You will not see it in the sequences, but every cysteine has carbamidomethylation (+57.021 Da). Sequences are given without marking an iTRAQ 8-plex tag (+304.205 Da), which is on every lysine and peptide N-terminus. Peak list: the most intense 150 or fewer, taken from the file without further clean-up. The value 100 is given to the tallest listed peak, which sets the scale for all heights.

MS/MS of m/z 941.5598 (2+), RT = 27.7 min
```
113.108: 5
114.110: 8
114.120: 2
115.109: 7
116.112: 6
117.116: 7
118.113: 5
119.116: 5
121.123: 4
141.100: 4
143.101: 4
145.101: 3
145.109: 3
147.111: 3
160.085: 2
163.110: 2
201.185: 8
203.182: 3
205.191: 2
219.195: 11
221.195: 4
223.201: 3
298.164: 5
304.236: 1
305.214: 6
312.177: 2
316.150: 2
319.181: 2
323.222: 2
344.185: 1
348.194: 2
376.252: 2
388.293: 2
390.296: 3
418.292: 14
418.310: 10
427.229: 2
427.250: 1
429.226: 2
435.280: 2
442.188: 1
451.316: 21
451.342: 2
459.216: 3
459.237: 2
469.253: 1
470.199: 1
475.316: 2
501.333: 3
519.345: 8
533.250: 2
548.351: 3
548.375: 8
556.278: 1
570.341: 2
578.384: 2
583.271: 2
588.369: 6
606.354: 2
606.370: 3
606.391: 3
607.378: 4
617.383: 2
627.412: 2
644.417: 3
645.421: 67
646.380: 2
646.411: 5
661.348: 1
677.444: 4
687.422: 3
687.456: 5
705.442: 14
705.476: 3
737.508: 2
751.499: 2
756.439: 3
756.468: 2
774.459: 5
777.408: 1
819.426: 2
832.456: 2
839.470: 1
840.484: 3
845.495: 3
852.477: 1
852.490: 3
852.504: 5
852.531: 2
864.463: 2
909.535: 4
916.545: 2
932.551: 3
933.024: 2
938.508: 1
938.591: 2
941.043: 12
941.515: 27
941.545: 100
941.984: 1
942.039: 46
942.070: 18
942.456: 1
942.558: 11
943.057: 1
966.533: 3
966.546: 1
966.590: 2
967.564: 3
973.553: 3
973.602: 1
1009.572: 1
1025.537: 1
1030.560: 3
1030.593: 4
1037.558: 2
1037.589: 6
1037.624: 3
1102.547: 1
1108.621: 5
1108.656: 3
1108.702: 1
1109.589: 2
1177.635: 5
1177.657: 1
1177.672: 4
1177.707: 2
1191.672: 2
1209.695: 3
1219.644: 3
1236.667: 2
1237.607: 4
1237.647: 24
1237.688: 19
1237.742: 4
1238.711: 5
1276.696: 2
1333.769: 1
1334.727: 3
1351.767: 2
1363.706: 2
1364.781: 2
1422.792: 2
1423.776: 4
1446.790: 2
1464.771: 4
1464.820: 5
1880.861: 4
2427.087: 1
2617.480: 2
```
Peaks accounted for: 451.316 y1, 548.375 y2, 645.421 y3, 774.459 y4, 845.495 y5, 916.545 y6, 973.553 y7, 1030.593 y8, 1177.635 y9, 1276.696 y10, 1464.820 y12, 418.292 b1, 519.345 b2, 606.370 b3, 705.442 b4, 852.504 b5, 909.535 b6, 966.546 b7, 1037.589 b8, 1108.621 b9, 1237.688 b10, 1334.727 b11, 627.412 y3-H2O, 756.468 y4-H2O, 1446.790 y12-H2O, 501.333 b2-H2O, 588.369 b3-H2O, 687.422 b4-H2O, 1219.644 b10-H2O, 390.296 a1, 578.384 a3, 677.444 a4, 932.551 parent-H2O^2, 933.024 parent-NH3^2, 941.545 parent^2, 305.214 tag ion, 113.108 reporter, 114.110 reporter, 114.120 reporter, 115.109 reporter, 116.112 reporter, 117.116 reporter, 118.113 reporter, 119.116 reporter, 121.123 reporter, 942.039 parent^2 M+1
Best match: LTSVFGGAAEPPK (99%)
PTMs: only the fixed ones
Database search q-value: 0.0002
Organism: Arachis hypogaea
Neutral mass: 1881.105 Da

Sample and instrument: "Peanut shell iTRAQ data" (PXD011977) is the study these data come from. The specimen is from Arachis hypogaea. The peptides come from proteins digested with trypsin. For these measurements the instrument was TripleTOF 5600.